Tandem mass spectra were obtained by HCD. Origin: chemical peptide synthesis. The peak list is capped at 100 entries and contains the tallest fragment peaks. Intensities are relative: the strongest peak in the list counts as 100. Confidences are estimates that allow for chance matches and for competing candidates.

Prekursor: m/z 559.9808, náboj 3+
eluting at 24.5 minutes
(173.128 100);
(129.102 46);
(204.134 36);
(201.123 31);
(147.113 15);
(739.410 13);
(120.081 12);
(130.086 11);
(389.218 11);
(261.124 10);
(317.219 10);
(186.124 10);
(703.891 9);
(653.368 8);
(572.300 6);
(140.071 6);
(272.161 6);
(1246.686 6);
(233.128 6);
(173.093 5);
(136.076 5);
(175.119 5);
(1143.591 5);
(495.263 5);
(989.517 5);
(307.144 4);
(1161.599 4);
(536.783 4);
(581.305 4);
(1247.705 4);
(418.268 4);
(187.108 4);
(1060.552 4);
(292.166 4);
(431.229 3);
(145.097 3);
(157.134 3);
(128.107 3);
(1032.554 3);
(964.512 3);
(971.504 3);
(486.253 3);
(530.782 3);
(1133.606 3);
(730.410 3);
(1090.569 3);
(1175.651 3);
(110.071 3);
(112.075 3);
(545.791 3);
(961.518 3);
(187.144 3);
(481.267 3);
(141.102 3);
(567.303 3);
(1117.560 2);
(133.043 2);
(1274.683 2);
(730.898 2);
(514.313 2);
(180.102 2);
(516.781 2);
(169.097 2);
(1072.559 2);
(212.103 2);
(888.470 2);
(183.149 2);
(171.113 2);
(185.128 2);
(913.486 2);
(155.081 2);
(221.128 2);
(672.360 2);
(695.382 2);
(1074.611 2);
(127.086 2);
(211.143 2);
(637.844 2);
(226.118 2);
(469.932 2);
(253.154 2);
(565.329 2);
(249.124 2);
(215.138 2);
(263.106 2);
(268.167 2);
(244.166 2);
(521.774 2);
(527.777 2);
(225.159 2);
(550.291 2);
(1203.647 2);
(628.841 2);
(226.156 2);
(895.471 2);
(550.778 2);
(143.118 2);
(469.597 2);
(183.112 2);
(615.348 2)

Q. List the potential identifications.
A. SLATGKRPGGSTFTIGK
Conf.: very strong

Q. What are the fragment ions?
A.
- a2, 173.128
- y1-H2O, 129.102
- y2, 204.134
- b2, 201.123
- y1, 147.113
- y15²⁺, 739.410
- immonium F, 120.081
- y1-NH3, 130.086
- y3, 317.219
- y2-H2O, 186.124
- y14²⁺, 703.891
- y13²⁺, 653.368
- b3, 272.161
- int(AT), 173.093
- y4, 418.268
- y2-NH3, 187.108
- int(AT-CO), 145.097
- int(LA-CO), 157.134
- y10, 964.512
- y15-H2O²⁺, 730.410
- int(TI-CO), 187.144
- y15-NH3²⁺, 730.898
- int(PGG), 212.103
- int(IG), 171.113
- int(LA), 185.128
- int(PG), 155.081
- int(TF-CO), 221.128
- b14-H2O²⁺, 672.360
- y14-NH3²⁺, 695.382
- int(PG-CO), 127.086
- y14³⁺+i, 469.932
- y5, 565.329
- int(TF), 249.124
- int(TI), 215.138
- a3, 244.166
- int(IG-CO), 143.118
- y14³⁺, 469.597
- b2-H2O, 183.112